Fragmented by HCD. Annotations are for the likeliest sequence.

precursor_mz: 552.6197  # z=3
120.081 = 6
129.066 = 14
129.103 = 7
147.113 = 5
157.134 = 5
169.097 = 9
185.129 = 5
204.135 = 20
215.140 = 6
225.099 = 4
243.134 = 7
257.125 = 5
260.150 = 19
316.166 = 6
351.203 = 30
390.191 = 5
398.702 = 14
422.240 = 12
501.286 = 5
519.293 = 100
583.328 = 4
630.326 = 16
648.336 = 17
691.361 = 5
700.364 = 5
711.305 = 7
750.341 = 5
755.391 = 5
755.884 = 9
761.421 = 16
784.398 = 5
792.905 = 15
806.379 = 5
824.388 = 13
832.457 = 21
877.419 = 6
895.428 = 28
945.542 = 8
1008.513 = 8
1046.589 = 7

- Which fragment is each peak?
  y1 +K 147.113
y2 +G 204.135
y3 +F 351.203
y4 +A 422.240
y5 +P 519.293
y5(2+) 260.150
y6 +E 648.336
y7 +L 761.421
y8 +A 832.457
y9 +L 945.542
y10 +T 1046.589
y13(2+) +ESH 700.364
y15(2+) +GQ 792.905
b2 +AG 129.066
b3 +Q 257.125
b7 711.305
b8 +L 824.388
b9 +A 895.428
b10 +L 1008.513
y1-H2O 129.103
y6-H2O 630.326
y11-H2O(2+) 583.328
y13-H2O(2+) 691.361
y14-H2O(2+) 755.391
y14-NH3(2+) 755.884
y15-NH3(2+) 784.398
b8-H2O 806.379
b9-H2O 877.419
int LA-CO 157.134
int PA 169.097
int LA 185.129
int TL 215.140
int SH 225.099
int LE 243.134
int PAF 316.166
imm F 120.081

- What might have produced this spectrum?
  1. AGQESHTLALEPAFGK [99%]

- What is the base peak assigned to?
  m/z 519.293 is assigned as y5, that is, the last 5 residues (PAFGK), charge 1+.

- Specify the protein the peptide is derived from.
  T-complex protein 10A homolog 1 (TCP10L, Q8TDR4), residues 113 to 128.

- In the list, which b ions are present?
  b2, b3, b7, b8, b9 and b10.

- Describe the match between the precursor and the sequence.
  The calculated m/z comes out at 552.6178, for an error of +3.5 ppm.